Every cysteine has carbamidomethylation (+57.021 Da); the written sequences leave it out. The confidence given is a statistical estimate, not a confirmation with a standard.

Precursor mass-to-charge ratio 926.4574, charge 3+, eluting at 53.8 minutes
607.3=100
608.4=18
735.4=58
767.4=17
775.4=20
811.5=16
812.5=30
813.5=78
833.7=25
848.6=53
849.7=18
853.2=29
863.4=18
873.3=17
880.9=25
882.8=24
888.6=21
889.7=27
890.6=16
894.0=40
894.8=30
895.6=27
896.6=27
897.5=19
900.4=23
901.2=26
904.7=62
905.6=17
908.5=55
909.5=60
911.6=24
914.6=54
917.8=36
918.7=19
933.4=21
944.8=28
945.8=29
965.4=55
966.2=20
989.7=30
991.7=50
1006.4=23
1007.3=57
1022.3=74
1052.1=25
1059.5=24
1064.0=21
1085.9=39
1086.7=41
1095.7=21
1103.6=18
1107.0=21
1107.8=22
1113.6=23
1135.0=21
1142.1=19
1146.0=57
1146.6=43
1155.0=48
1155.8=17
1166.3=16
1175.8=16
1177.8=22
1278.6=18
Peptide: ASYSGVSLFSNPVQYWE[Methyl]IQPSTFR (prob. 0.40); other (prob. 0.60)
Neutral mass: 2776.350 Da
What each peak is:
- y(5), 607.3
- y(6), 735.4
- y(7), 848.6
- y(8), 991.7
- y(9), 1177.8
- y(16)^2, 1007.3
- y(17)^2, 1064.0
- y(18)^2, 1107.0
- b(11), 1113.6
- b(16)^2, 894.0
- b(17)^2, 965.4
- b(18)^2, 1022.3
- b(19)^2, 1085.9
- b(11)-H2O, 1095.7
- y(5)+i, 608.4
- y(7)+i, 849.7

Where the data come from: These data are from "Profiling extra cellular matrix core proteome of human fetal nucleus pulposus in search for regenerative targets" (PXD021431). The origin of the sample is Homo sapiens. The protease used was trypsin. Spectra from LTQ Orbitrap Velos, fragmentation method CID. Fragment masses are of low resolution, good to about 0.5 m/z.